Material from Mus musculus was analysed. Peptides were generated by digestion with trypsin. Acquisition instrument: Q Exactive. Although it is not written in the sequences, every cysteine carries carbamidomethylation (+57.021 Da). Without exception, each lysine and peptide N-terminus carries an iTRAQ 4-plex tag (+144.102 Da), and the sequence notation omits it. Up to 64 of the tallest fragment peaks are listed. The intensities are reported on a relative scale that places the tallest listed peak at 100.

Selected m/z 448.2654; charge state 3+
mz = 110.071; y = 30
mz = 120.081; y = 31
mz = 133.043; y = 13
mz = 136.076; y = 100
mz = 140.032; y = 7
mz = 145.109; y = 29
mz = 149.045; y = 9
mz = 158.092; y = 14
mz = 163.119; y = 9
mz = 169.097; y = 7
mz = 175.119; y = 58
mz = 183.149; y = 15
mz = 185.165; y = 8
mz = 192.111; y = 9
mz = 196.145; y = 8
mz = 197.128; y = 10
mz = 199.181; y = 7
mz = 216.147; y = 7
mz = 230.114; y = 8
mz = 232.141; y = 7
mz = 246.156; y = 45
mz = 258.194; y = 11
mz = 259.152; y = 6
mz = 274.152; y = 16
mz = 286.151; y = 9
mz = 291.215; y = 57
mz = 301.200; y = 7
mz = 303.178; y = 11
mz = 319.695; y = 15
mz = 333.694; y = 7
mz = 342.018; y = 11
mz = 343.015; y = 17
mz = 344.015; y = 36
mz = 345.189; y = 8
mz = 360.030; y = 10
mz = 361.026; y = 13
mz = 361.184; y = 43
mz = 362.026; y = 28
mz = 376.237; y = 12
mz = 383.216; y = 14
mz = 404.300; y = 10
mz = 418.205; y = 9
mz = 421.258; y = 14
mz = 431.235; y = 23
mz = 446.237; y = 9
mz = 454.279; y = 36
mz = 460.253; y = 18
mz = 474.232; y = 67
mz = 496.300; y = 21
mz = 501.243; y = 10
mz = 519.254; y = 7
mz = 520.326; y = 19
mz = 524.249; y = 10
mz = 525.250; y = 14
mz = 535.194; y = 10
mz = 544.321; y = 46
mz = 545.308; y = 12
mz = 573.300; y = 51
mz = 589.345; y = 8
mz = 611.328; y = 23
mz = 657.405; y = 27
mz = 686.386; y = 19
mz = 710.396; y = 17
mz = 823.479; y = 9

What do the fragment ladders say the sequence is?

The precursor ion (m/z 448.2654, charge 3+) has a neutral mass of 1341.774 Da.

The y-ion series, read from the C-terminus, with a start of 19.018 (water plus a proton):
y1 175.119: +156.101 = R
y2 303.178: +128.059 = Q
y3 431.235: +128.057 = Q
y4 544.321: +113.086 = L/I
y5 657.405: +113.084 = L/I
Subtract the last y ion from the whole peptide (MH+): 685.38 = an open gap

With a proton (1.007) as the starting point, the b ladder from the N-terminus reads:
b1 274.152: +273.145 = E with the terminal +144.10
b2 345.189: +71.037 = A
b3 474.232: +129.043 = E
b4 573.300: +99.068 = V
b5 686.386: +113.086 = L/I

Matched peptide: EAEVLLLQQR. Calculated mass: 1341.774 Da. The masses do not tell L from I, so that choice is not read from the ladders.

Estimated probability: 99%
Fragment assignments: 145.11 = cleaved tag, 158.09 = y1-NH3, 175.12 = y1, 246.16 = a1, 274.15 = b1, 286.15 = y2-NH3, 303.18 = y2, 345.19 = b2, 431.24 = y3, 446.24 = a3, 474.23 = b3, 544.32 = y4, 545.31 = a4, 573.30 = b4, 657.41 = y5, 686.39 = b5